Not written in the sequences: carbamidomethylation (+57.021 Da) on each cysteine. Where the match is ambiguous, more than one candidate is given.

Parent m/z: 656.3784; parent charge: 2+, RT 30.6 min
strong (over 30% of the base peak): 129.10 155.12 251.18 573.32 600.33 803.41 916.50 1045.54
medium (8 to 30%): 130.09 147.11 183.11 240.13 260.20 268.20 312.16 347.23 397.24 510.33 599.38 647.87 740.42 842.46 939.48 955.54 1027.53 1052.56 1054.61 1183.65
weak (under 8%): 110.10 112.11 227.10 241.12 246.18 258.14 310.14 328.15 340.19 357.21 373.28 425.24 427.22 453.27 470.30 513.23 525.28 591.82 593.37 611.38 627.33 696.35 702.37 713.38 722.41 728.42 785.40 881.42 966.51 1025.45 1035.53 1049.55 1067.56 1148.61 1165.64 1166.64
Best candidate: KEVINEPELIK
Assignment confidence: almost certain
Modifications: none; Formula: C59H102N14O19; Precursor error: -1.8 ppm; Intensity explained: 31%; Bonds covered: 9 of 10; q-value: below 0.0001; Precursor neutral mass: 1310.742 Da; Residues whose order the peaks leave open: P7-E8
Ions assigned: 129.10 (y1-H2O), 147.11 (y1), 1054.61 (y9), 647.87 (parent-NH3 2+), 955.54 (y8), 599.38 (y5), 842.46 (y7), 1183.65 (y10), 939.48 (b8), 260.20 (y2), 130.09 (y1-NH3), 1052.56 (b9), 240.13 (b2-H2O), 357.21 (b3), 1166.64 (y10-NH3), 340.19 (b3-NH3), 713.38 (b6), 1165.64 (b10), 696.35 (b6-NH3), 470.30 (b4), 258.14 (b2), 453.27 (b4-NH3), 728.42 (y6), 373.28 (y3), 241.12 (b2-NH3), 1035.53 (b9-NH3), 1148.61 (b10-NH3)

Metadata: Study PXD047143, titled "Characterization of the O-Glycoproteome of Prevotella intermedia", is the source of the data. Origin (species): Prevotella intermedia ATCC 25611 = DSM 20706. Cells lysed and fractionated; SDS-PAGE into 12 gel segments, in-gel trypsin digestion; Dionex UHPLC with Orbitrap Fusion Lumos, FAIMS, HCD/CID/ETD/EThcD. Recorded for this sample: strain: ATCC 25611. Enzyme used for proteolysis: trypsin. Measurements were performed with Orbitrap Fusion Lumos as the instrument.